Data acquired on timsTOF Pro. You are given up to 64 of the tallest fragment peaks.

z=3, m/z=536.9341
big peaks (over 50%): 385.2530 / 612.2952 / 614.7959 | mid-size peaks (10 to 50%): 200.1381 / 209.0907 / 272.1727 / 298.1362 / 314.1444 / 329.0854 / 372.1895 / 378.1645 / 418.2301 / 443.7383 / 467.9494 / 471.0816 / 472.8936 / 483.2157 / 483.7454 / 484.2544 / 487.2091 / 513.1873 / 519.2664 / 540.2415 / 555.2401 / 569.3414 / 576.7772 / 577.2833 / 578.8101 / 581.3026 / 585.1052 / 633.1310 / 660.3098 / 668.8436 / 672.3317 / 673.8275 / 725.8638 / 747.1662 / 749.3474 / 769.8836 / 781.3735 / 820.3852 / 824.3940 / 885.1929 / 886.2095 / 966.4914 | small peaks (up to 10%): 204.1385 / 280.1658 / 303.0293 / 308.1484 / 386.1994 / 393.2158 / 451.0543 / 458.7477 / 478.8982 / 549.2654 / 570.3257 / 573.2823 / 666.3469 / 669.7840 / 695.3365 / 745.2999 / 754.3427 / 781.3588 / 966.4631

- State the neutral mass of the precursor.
  From (m/z − 1.00728) × 3 we get 1607.780 Da.

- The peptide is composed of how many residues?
  16 residues.

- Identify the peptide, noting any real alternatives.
  ASNIADAGKDTFEAAK
ID confidence: 99%
Close rivals: none

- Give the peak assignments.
  y4 = 418.2301, y6 = 666.3469, y7 = 781.3735, y9 = 966.4914, y9^2 = 483.7454, y10^2 = 519.2664, y11^2 = 576.7772, y12^2 = 612.2952, y13^2 = 668.8436, y14^2 = 725.8638, b4 = 386.1994, y2-H2O = 200.1381, b6-NH3 = 555.2401, internal-DAGK = 372.1895, internal-TFE = 378.1645, y11^2+i = 577.2833

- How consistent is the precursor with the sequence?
  Error in ppm: +0.8 (calculated m/z 536.9336).